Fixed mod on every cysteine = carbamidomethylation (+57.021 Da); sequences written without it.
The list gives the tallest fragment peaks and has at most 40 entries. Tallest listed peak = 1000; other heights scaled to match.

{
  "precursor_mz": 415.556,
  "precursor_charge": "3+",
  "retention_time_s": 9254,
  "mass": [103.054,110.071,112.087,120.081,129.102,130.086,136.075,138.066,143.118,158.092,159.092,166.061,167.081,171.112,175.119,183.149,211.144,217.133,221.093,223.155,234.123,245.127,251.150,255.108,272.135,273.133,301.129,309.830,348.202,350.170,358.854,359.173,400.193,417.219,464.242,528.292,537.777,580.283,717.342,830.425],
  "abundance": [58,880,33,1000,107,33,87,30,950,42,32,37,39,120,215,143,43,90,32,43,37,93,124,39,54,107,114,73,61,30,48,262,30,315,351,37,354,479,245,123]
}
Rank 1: GIFPLHYGANR [very high, 99%]
Chemical formula: C58H85N17O14 | Share of listed intensity explained: 93% | Bond coverage: 7 of 10 | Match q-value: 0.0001 | Order not shown by the fragments: G1-I2, G8-N10
Labelled peaks:
110.071	imm H
112.087	imm R-NH3
120.081	imm F
136.075	imm Y
143.118	a2
158.092	y1-NH3
171.112	b2
175.119	y1
183.149	int(PL-CO)
211.144	int(PL)
217.133	int(FP-CO)
221.093	int(YG)
223.155	int(LH-CO)
245.127	int(FP)
251.150	int(LH)
272.135	y2-NH3
273.133	int(HY-CO)
301.129	int(HY)
309.830	y8+++
348.202	int(PLH)
358.854	y9+++
359.173	y6++
400.193	y4-NH3
417.219	y4
464.242	y8++
537.777	y9++
580.283	y5
717.342	y6
830.425	y7

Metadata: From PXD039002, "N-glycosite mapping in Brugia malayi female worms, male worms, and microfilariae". Source organism: Brugia malayi. Proteolytic enzyme: trypsin. Tandem mass spectra were obtained on Q Exactive.